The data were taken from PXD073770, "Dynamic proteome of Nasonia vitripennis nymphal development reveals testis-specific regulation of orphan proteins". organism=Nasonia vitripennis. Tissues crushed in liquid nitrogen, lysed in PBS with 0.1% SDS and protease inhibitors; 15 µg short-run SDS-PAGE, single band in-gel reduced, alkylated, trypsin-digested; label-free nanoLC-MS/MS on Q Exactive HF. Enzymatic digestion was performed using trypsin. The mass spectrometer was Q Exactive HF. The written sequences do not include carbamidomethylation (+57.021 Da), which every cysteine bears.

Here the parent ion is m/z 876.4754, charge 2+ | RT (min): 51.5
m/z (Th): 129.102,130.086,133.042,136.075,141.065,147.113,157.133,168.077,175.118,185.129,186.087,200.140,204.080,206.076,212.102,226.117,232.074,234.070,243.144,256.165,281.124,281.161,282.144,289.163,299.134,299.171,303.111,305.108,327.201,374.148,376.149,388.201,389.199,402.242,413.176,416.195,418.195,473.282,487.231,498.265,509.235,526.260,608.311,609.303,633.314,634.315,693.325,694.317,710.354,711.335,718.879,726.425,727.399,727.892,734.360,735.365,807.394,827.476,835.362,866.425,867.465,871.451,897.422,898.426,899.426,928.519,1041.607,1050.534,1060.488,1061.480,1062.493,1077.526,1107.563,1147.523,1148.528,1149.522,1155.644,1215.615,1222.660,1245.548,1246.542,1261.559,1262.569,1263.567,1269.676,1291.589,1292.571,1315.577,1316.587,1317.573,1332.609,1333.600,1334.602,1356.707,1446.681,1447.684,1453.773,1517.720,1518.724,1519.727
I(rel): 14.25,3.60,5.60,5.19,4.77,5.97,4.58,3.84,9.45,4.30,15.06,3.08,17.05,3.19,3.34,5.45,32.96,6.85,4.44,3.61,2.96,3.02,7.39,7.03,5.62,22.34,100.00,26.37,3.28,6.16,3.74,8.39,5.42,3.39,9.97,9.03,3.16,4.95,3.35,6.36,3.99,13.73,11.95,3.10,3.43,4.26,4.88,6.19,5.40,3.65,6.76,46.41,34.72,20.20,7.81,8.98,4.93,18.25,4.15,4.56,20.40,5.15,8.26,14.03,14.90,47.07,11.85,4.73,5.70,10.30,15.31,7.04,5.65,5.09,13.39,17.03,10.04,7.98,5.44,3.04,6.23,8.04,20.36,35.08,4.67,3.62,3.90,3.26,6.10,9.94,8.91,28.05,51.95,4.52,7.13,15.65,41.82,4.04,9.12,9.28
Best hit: QGIPSNNITTPGGVVAAR [98%]
Molecular formula: C74H126N24O25 | Theoretical neutral mass: 1750.9326 Da | Precursor mass error: +2.1 ppm | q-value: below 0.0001 | Protein: RRM domain-containing protein (A0A7M7T9M4) | Species: Nasonia vitripennis | Residues whose order the peaks leave open: Q1-G2, P4-N6, P11-A17
Annotated peaks:
y10: 928.519
y8: 726.425
y15: 1453.773
b3: 299.171
precursor-H2O++: 867.465
y9: 827.476
b2: 186.087
PSNNI internal: 526.260
y11: 1041.607
y12: 1155.644
PSNN internal: 413.176
y1: 175.118
b3-NH3: 282.144
y15-NH3++: 718.879
b7-NH3: 694.317
PSN internal: 299.134
b8-NH3: 807.394
b7-H2O: 693.325
b2-H2O: 168.077
b7: 711.335
GVV internal: 256.165
PGG internal: 212.102
GVVA internal: 327.201
b3-H2O: 281.161
PSN-H2O internal: 281.124